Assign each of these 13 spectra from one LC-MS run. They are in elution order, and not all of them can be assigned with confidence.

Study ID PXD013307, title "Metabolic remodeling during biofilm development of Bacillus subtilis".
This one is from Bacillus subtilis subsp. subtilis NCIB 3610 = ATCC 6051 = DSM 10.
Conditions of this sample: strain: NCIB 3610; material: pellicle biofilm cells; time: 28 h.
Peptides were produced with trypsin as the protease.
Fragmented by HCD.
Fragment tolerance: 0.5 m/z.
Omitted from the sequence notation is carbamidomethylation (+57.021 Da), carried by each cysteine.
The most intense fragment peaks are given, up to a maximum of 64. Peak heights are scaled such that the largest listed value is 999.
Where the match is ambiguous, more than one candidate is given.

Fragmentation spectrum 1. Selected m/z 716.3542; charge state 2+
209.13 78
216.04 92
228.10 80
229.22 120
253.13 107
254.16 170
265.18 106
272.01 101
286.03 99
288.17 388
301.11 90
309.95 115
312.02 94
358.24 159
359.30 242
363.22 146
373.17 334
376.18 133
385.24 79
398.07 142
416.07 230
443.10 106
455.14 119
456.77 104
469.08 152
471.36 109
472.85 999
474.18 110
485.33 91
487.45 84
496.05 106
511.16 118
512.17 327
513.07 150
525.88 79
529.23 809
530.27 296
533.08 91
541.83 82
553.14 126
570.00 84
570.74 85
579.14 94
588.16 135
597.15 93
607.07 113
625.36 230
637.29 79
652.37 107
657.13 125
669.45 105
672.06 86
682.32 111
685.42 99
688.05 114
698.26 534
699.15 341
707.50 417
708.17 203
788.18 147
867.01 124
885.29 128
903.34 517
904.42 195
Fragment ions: b(3)-18 = 254.16, b(3) = 272.01, b(4) = 373.17, y(7)^2+ = 472.85, y(4) = 529.23, y(4) 13C = 530.27, b(6) = 625.36, y(10)^2+ = 637.29, y(11)^2+ = 688.05, prec-18^2+ = 707.50, b(7) = 788.18, b(8)-18 = 885.29, b(8) = 903.34, b(8) 13C = 904.42
Leading candidate: GTLTDHYDPTRR
P(correct): 99%
Precursor error: +2.5 ppm | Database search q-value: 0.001 | Protein match: Putative membrane protease YugP (yugP, O05248)

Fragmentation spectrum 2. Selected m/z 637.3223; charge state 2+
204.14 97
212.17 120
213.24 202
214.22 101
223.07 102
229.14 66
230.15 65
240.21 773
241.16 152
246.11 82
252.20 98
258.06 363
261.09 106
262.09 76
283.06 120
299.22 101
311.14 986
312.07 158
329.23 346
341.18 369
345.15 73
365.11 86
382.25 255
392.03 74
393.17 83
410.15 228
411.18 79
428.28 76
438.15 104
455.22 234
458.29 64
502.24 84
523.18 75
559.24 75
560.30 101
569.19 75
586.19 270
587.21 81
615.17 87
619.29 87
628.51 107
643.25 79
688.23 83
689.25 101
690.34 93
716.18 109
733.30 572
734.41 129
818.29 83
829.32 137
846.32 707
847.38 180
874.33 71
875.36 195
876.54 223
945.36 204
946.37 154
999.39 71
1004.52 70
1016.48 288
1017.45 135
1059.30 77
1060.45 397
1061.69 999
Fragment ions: y(2) = 204.14, b(2)-18 = 240.21, b(2) = 258.06, b(3)-18 = 311.14, b(3) = 329.23, y(3) = 341.18, b(4)-18 = 410.15, b(4) = 428.28, y(4)-17 = 438.15, y(4) = 455.22, b(5)-18 = 523.18, y(5)-17 = 569.19, y(5) = 586.19, y(5) 13C = 587.21, prec-18^2+ = 628.51, b(6) = 688.23, y(6) = 733.30, y(6) 13C = 734.41, y(7)-17 = 829.32, y(7) = 846.32, y(7) 13C = 847.38, y(8) = 945.36, y(8) 13C = 946.37, y(9)-17 = 999.39, y(9) = 1016.48, y(9) 13C = 1017.45
Leading candidate: EQAVLFMNHGK
P(correct): 99%
Precursor error: +1.2 ppm | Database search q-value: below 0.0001 | Protein match: scyllo-inositol 2-dehydrogenase (NADP(+)) IolU (iolU, O05265)

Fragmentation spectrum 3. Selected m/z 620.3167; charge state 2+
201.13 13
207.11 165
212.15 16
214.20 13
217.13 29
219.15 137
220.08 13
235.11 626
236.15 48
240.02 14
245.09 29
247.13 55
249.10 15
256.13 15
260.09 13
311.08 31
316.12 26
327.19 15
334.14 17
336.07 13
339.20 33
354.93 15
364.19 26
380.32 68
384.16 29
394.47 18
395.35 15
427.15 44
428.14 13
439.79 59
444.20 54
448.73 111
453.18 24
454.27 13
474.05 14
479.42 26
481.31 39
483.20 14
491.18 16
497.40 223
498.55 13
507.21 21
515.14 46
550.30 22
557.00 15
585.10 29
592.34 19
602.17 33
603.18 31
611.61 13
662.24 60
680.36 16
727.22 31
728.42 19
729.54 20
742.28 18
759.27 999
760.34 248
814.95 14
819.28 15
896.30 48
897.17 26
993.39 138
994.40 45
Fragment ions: a(2) = 219.15, b(2) = 247.13, a(3) = 316.12, y(7)^2+ = 380.32, y(4)-17 = 427.15, y(4)-17 13C = 428.14, y(4) = 444.20, y(8)^2+ = 448.73, a(4) = 453.18, b(4) = 481.31, y(9)^2+ = 497.40, y(5) = 515.14, a(5) = 550.30, y(6) = 662.24, y(7) = 759.27, y(7) 13C = 760.34, y(8) = 896.30, y(8) 13C = 897.17, y(9) = 993.39, y(9) 13C = 994.40
Leading candidate: FVPHPFAPGDR
P(correct): 99%
Precursor error: -0.6 ppm | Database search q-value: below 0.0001 | Protein match: Plipastatin synthase subunit C (ppsC, P39847)

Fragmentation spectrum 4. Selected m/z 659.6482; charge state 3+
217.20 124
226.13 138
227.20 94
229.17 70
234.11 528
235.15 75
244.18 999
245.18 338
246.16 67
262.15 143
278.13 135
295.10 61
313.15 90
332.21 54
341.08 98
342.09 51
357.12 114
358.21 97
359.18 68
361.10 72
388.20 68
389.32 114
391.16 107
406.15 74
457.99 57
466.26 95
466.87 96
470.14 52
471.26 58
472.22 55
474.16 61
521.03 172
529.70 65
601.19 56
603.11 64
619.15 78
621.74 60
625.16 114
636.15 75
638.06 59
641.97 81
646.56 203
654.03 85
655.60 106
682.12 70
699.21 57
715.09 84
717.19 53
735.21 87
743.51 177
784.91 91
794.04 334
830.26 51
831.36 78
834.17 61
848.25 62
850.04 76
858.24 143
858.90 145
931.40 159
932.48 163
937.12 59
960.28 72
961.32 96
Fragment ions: a(2) = 234.11, b(2)-18 = 244.18, b(2) = 262.15, y(2) = 278.13, y(3)-18 = 388.20, b(3) = 391.16, y(3) = 406.15, y(8)^2+ = 466.26, b(4)-18 = 474.16, y(11)^2+ = 646.56, prec-18^3+ = 654.03, y(12)^2+ = 715.09, y(6) = 735.21, y(13)^2+ = 743.51, y(14)-18^2+ = 784.91, y(14)^2+ = 794.04, y(15)^2+ = 858.90, y(8) = 931.40
Leading candidate: NFETGHGRFPVVDDQMK
P(correct): 99%
Precursor error: +0.9 ppm | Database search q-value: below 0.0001 | Protein match: Uncharacterized protein YtoI (ytoI, O34921)

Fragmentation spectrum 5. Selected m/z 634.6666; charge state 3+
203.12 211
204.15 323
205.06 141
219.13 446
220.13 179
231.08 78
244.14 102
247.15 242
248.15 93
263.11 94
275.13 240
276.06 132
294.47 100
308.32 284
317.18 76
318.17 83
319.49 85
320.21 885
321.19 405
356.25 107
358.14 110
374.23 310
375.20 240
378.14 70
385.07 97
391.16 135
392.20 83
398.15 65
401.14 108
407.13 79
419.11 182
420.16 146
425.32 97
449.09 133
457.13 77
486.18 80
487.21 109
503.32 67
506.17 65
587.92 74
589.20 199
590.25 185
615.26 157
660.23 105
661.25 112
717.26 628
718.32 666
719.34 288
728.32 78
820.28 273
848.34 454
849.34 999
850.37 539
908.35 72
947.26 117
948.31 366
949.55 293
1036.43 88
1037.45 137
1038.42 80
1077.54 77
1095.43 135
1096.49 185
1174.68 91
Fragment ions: y(3)^2+ = 204.15, b(2)-18 = 219.13, y(2) = 244.14, b(3) = 374.23, y(3) = 407.13, b(4) = 487.21, y(10)^2+ = 587.92, y(15)^3+ = 589.20, b(5) = 615.26, b(6) = 728.32, y(9) = 1077.54, y(10) = 1174.68
Leading candidate: HVHIQLPDGQIQEYPK
P(correct): 90%
Precursor error: -0.8 ppm | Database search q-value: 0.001 | Protein match: Threonine--tRNA ligase 2 (thrZ, P18256)

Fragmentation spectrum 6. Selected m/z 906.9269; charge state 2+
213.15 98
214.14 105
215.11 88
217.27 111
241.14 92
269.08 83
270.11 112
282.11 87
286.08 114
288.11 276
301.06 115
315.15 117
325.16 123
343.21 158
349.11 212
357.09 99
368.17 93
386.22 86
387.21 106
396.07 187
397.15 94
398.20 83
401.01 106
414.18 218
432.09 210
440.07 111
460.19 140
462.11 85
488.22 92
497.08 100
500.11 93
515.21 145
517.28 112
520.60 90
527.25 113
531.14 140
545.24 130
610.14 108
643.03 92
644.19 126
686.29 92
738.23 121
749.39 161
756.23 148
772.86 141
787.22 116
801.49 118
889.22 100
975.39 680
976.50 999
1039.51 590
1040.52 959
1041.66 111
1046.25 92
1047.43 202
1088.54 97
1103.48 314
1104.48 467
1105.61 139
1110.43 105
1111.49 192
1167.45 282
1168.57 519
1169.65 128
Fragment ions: y(3) = 349.11, b(5)-18 = 414.18, b(5) = 432.09, y(4) = 462.11, a(6) = 517.28, b(6)-18 = 527.25, b(6) = 545.24, y(6) = 756.23, y(9) = 1039.51, y(10) = 1110.43, y(11) = 1167.45
Leading candidate: GSSEALTGAPEGFM[+15.9949]ISSR
P(correct): 90%
Precursor error: +1.8 ppm | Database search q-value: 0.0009 | Protein match: Uncharacterized ABC transporter extracellular-binding protein YurO (yurO, O32156)

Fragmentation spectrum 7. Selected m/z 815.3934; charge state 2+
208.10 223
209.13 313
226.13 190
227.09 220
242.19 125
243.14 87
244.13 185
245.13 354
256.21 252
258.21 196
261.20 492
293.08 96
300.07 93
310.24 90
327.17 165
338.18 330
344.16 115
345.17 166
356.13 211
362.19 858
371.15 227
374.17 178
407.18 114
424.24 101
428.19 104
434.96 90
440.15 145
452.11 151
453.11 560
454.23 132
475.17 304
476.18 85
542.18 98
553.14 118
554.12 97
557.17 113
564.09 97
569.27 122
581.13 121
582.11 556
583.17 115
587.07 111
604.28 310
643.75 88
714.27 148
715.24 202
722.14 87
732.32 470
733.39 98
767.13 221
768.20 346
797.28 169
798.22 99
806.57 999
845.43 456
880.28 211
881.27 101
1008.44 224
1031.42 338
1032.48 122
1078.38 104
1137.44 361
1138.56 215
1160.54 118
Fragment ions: b(2)-18 = 208.10, b(2)-17 = 209.13, b(2) = 226.13, y(2)-17 = 244.13, y(2) = 261.20, a(3) = 327.17, b(3)-17 = 338.18, y(3)-18 = 344.16, y(3)-17 = 345.17, y(3) = 362.19, b(4)-18 = 452.11, b(4)-17 = 453.11, b(4)-17 13C = 454.23, y(4) = 475.17, y(4) 13C = 476.18, b(5)-18 = 581.13, b(5)-17 = 582.11, b(5)-17 13C = 583.17, y(5) = 604.28, y(6) = 732.32, y(6) 13C = 733.39, b(6)-17 = 768.20, prec-18^2+ = 806.57, y(7) = 845.43, b(7)-18 = 880.28, b(8)-18 = 1008.44, y(8) = 1031.42, y(8) 13C = 1032.48, b(9)-18 = 1137.44, b(9)-18 13C = 1138.56, y(9) = 1160.54
Leading candidate: QPEDEWIQEITNK
P(correct): 99%
Precursor error: +2.5 ppm | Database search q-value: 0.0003 | Protein match: N5-carboxyaminoimidazole ribonucleotide synthase (purK, P12045)

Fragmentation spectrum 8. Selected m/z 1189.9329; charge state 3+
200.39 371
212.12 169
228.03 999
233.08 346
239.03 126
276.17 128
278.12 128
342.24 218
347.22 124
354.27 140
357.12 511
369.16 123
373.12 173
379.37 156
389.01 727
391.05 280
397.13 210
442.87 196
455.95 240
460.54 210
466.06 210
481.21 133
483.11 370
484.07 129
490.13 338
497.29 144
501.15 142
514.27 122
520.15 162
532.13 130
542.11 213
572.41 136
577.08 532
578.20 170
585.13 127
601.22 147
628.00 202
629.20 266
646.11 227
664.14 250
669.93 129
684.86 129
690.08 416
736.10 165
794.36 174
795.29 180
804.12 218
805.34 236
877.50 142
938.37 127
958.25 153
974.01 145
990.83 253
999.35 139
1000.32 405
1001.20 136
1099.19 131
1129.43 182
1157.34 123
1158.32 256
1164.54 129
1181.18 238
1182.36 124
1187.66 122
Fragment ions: b(2) = 228.03, b(3) = 357.12, y(3) = 389.01, b(5)-18 = 483.11, b(5)-18 13C = 484.07, y(4) = 490.13, b(5) = 501.15, y(5) = 577.08, y(5) 13C = 578.20, y(11)^2+ or y(16)^3+ = 601.22, b(6)-18 = 646.11, b(6) = 664.14, y(6) = 690.08, y(14)^2+ = 794.36, y(7) = 804.12, y(17)^2+ = 958.25, b(18)^2+ = 990.83, y(9) = 1000.32, y(9) 13C = 1001.20, y(20)^2+ = 1129.43, y(21)^2+ = 1157.34
Leading candidate: NIEGSYPYQTTGNDILTLKEESNPVNLSTLEK
P(correct): 99%
Precursor error: +3.9 ppm | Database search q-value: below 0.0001 | Protein match: N-acetyl-L-cysteine deacetylase (sndA, O34980)

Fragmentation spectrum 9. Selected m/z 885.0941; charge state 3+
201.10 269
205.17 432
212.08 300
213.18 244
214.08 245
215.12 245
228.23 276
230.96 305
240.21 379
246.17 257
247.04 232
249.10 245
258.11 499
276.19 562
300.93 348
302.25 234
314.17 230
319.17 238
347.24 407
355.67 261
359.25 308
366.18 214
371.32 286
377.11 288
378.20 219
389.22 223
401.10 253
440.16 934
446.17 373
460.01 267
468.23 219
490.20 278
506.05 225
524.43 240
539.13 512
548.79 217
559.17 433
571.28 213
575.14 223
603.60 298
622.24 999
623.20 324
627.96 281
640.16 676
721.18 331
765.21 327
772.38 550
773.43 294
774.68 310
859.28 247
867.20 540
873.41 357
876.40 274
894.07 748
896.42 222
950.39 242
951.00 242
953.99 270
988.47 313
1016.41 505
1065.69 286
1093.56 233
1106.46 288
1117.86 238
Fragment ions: b(2) = 205.17, b(3)-18 or y(2)-18 = 258.11, y(2) or b(3) = 276.19, b(4) = 377.11, y(3) = 389.22, y(4) = 490.20, y(14)^2+ = 765.21, y(7) = 772.38, y(7) 13C = 773.43, y(8) = 859.28, b(8) = 867.20, y(17)^2+ = 894.07, a(9) = 896.42, y(18)^2+ = 950.39, y(9) = 988.47, y(19)^2+ = 1016.41, y(20)^2+ = 1065.69, b(11)-18 = 1106.46
Leading candidate: FGATM[+15.9949]VMIGSLFAGHEESPGQTIEK
P(correct): 95%
Precursor error: +1.5 ppm | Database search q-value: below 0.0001 | Protein match: GMP reductase (guaC, O05269)

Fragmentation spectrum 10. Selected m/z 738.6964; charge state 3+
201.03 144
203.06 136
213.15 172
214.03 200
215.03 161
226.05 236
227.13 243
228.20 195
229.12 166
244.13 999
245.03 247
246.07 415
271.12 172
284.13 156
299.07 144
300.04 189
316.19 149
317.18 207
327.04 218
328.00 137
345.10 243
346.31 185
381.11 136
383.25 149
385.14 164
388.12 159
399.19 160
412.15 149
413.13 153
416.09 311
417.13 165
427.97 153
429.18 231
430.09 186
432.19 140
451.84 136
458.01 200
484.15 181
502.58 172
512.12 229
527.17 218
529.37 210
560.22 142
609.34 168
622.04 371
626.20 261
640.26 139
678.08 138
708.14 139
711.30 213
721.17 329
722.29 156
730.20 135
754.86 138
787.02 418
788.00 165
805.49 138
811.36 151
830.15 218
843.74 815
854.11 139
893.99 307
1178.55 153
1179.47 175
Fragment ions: y(2)-17 = 227.13, y(2) = 244.13, b(3) = 316.19, b(4)-18 or y(7)^2+ = 412.15, b(4)-17 = 413.13, y(4) = 432.19, b(5) = 529.37, y(11)^2+ = 622.04, y(14)^2+ = 787.02, y(15)^2+ = 843.74
Leading candidate: IAMNVIGSWPNHAMM[+15.9949]LGMPK
P(correct): 50%
Could also be: IAMNVIGSWPNHAM[+15.9949]MLGMPK [45%]
The fragments leave the site open.
Protein match: Phenolic acid decarboxylase (bsdC, P94405)

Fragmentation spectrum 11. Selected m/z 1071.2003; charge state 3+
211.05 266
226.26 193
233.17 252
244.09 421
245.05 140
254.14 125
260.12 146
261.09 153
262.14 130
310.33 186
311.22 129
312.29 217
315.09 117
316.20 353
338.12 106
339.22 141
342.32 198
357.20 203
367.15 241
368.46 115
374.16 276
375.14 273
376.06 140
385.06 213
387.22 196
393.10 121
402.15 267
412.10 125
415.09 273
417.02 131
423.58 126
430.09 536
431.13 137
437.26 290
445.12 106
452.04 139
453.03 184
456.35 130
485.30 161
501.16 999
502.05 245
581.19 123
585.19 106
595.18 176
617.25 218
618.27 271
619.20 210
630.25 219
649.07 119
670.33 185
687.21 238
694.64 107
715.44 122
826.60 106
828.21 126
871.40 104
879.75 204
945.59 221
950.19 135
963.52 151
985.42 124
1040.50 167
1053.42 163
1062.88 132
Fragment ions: y(2) = 244.09, b(3) = 316.20, y(3)-18 = 339.22, y(3) = 357.20, a(4) = 402.15, b(4)-18 = 412.10, b(4) = 430.09, b(4) 13C = 431.13, y(4) = 485.30, b(5) = 501.16, b(5) 13C = 502.05, b(6) = 630.25, y(6)-17 = 670.33, b(7) = 687.21, y(8) = 871.40, y(9) or y(18)-18^2+ = 985.42
Leading candidate: [-17.0265]-QGM[+15.9949]NAEGPVIIDVPVDYSDNINLASDKLPK
P(correct): 90%
Precursor error: +1.1 ppm | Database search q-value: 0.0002 | Protein match: Acetolactate synthase (alsS, Q04789)

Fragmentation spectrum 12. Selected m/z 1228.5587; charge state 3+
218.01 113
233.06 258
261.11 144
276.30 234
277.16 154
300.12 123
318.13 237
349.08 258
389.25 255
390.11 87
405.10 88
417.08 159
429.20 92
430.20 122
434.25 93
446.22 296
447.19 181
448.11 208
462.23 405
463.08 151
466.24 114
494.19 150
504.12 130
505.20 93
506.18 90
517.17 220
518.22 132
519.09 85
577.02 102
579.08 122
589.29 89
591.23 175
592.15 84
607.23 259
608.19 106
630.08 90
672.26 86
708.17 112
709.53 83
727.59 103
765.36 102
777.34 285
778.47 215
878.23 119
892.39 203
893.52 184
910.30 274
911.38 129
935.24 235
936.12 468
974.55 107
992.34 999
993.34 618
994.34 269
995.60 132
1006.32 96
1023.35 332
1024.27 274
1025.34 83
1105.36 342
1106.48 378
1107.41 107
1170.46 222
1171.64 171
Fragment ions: y(5)^2+ or b(7)-18^2+ = 389.25, y(3) = 462.23, y(3) 13C = 463.08, b(4) = 494.19, b(5)-18 = 589.29, y(4) = 591.23, y(4) 13C = 592.15, b(5) = 607.23, b(5) 13C = 608.19, b(6) = 708.17, y(5) = 777.34, y(6) = 878.23, b(8)-18 = 892.39, b(8) = 910.30, b(8) 13C = 911.38, y(7) = 935.24, y(8) = 992.34, y(8) 13C = 993.34, b(9)-17 = 1006.32, b(9) = 1023.35, b(9) 13C = 1024.27, y(9) = 1105.36, b(10) = 1170.46, b(10) 13C = 1171.64
Leading candidate: ELNHLTSDIFEQNGESPYGVCGMIGGTWEWTR
P(correct): 90%
Precursor error: +2.3 ppm | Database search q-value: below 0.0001 | Protein match: Uncharacterized protein YfmG (yfmG, O34722)

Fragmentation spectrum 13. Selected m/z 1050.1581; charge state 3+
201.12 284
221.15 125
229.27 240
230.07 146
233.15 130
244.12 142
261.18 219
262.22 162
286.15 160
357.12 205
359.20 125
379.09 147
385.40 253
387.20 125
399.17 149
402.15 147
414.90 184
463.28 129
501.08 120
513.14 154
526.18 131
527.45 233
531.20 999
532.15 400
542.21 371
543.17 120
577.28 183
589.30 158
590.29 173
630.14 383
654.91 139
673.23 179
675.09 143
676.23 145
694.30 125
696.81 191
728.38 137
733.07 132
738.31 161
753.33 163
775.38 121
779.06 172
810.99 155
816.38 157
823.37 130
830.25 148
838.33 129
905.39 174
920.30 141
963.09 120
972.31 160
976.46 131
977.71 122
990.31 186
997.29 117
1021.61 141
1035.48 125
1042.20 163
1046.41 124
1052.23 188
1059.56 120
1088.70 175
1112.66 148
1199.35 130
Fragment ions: a(2) = 201.12, b(2) = 229.27, b(5) = 527.45, y(5) = 531.20, y(5) 13C = 532.15, y(6) = 630.14, b(7)-17 = 753.33, y(13)^2+ = 779.06, y(7) = 816.38, b(8)-18 = 823.37, b(17)-18^2+ = 977.71, y(9) = 1046.41, b(18)^2+ = 1052.23
Leading candidate: DIANIQDADLFVYNSEYMETWVPSAEK
P(correct): 90%
Precursor error: +4.5 ppm | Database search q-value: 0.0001 | Protein match: High-affinity zinc uptake system protein ZnuA (znuA, O34966)